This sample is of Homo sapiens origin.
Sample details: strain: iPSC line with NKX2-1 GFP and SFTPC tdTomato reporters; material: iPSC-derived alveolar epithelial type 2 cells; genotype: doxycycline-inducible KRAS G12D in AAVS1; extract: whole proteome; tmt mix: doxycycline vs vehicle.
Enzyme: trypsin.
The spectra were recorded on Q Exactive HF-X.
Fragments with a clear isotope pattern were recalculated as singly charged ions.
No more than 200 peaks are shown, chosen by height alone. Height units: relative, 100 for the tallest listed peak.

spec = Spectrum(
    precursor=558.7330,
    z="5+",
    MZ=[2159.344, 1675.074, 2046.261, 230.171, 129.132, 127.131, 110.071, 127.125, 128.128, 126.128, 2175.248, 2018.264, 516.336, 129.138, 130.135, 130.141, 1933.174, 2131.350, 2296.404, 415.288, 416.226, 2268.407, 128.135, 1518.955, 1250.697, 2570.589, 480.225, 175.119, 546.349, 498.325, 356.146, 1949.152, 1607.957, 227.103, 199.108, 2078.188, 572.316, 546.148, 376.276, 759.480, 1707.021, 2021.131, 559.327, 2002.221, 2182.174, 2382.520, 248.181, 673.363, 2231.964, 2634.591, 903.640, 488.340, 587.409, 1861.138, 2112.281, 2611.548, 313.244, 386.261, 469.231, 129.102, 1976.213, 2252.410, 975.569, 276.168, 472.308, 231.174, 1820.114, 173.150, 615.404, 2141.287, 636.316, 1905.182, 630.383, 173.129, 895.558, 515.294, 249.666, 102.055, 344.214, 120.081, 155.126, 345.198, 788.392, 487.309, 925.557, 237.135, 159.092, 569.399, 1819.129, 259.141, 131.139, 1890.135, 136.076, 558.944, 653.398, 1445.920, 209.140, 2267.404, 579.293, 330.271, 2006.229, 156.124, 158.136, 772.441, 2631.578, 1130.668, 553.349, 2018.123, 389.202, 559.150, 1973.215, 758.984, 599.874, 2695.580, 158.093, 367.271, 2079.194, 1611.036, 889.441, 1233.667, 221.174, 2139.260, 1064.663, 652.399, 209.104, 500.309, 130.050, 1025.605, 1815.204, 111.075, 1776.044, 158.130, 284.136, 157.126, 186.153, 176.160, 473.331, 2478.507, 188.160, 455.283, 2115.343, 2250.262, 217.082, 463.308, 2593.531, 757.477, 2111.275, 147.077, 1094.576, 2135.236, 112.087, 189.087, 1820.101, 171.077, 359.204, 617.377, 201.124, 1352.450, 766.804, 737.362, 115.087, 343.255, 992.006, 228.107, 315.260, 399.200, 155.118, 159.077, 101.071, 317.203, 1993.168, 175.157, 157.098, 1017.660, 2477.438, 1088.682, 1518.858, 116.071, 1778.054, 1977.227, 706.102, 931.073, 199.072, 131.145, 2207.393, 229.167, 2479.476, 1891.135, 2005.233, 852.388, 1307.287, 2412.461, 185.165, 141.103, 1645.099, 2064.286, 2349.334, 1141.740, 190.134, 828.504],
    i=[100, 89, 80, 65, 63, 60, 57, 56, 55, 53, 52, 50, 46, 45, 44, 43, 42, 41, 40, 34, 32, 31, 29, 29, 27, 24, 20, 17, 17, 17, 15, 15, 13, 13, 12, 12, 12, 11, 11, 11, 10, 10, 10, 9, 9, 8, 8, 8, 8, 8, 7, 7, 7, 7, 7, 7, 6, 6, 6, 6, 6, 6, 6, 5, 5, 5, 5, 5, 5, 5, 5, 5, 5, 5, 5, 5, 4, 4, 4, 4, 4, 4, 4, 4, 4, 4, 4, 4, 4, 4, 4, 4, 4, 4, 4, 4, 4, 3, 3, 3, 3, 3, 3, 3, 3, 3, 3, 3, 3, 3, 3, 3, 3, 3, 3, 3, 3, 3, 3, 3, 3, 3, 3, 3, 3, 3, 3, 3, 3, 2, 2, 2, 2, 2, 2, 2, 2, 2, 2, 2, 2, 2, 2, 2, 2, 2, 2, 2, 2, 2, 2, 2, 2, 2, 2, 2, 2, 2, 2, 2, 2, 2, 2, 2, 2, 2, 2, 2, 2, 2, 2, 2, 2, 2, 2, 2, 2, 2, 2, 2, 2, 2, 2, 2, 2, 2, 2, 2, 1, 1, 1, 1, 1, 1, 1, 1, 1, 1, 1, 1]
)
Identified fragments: 175.119: y1 +R | 895.558: y5 | 1250.697: y8 +PEE | 1607.957: y9 +K(tmt) | 1707.021: y10 +V | 1820.114: y11 +L | 1949.152: y12 +E | 2078.188: y13 +E | 2175.248: y14 +P | 415.288: b2 +GK(tmt) | 516.336: b3 +T | 615.404: b4 +V | 158.093: y1-NH3 | 1233.667: y8-NH3 | 498.325: b3-H2O | 249.666: b3-H2O(2+) | 488.340: a3 | 587.409: a4 | 356.146: internal PEE | 469.231: internal PEEL | 925.557: internal PEELVK(tmt) | 102.055: immonium E | 112.087: immonium R-NH3 | 136.076: immonium Y | 230.171: cleaved tag | 126.128: reporter | 127.125: reporter | 127.131: reporter | 128.128: reporter | 128.135: reporter | 129.132: reporter | 129.138: reporter | 130.135: reporter | 130.141: reporter | 131.139: reporter | 131.145: reporter | 231.174: cleaved tag iso1 | 2079.194: y13 iso1
Rank 1: GK(tmt)TVPEELVK(tmt)PEELSK(tmt)YR - 99%
Modified residues: a TMT 6/10/11-plex tag on K2, a TMT 6/10/11-plex tag on K10 and a TMT 6/10/11-plex tag on K16
Chemical formula: C118[13C]12H216N27[15N]3O36
Monoisotopic mass: 2788.6307 Da
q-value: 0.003
Taxon: Homo sapiens
Residues whose order the peaks leave open: G1-K2, P11-E13, L14-Y17